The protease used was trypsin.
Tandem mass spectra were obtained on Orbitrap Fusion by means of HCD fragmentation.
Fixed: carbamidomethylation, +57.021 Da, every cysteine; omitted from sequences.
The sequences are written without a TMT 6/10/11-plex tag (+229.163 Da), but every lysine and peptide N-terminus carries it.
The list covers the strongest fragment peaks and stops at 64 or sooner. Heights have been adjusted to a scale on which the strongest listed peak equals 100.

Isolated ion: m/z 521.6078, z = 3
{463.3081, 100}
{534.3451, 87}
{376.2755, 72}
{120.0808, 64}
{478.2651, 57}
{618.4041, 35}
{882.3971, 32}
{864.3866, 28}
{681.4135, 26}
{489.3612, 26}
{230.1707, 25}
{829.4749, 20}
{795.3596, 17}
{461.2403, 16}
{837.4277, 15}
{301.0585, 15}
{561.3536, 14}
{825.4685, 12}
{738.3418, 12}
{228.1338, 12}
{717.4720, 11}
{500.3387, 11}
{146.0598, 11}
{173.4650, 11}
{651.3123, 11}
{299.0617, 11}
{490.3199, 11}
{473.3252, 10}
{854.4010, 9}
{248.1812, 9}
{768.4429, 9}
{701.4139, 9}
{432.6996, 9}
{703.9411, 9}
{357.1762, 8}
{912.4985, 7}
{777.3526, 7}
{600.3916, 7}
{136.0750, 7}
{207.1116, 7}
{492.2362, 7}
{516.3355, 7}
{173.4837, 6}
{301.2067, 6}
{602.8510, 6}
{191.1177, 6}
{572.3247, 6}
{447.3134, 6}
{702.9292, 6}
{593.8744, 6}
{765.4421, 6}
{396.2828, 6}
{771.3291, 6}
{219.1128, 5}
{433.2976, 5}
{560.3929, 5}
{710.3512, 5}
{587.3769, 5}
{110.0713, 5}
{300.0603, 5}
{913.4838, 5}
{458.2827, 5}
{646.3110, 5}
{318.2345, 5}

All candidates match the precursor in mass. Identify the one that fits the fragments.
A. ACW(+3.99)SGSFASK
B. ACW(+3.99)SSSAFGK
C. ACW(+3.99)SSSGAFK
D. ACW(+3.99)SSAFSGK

Best fit: A
Matching b and y ions: 13 for A, 8 for B, 7 for C and 8 for D.

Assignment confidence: 0.90
Matched peaks:
120.0808 → imm F
191.1177 → int FA-CO
219.1128 → int FA
230.1707 → tag ion
301.2067 → b1+
376.2755 → y1+
461.2403 → b2+
463.3081 → y2+
516.3355 → y3-H2O+
534.3451 → y3+
651.3123 → b3+
681.4135 → y4+
710.3512 → a4+
738.3418 → b4+
768.4429 → y5+
777.3526 → b5-H2O+
795.3596 → b5+
825.4685 → y6+
854.4010 → a6+
864.3866 → b6-H2O+
882.3971 → b6+
912.4985 → y7+